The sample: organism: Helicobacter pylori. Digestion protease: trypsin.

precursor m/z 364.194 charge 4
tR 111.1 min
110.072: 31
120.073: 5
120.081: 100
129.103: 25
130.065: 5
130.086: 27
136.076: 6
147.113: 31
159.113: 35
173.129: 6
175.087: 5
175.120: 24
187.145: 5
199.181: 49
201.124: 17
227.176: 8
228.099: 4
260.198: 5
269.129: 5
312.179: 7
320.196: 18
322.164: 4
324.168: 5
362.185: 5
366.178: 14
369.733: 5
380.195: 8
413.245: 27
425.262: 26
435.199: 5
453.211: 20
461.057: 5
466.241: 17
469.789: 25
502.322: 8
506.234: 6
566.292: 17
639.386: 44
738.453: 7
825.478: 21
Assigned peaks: 175.120 y1 +R | 312.179 y2 +H | 425.262 y3 +I | 639.386 y5 +TI | 320.196 y5++ | 366.178 b3 +DLH | 453.211 b4 +S | 435.199 b4-H2O | 506.234 b5-H2O | 201.124 a2 | 199.181 int(II-CO) | 227.176 int(II) | 110.072 imm. H | 120.081 imm. F
Proposed sequence: DLHSAFGSTIIHR
Match confidence: 99%
Alternatives: none in contention
Calculated monoisotopic mass: 1452.7474 Da | Explained intensity: 53% | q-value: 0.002 | Measured neutral mass: 1452.747 Da | Residues whose order the peaks leave open: D1-H3, A5-S8, T9-I10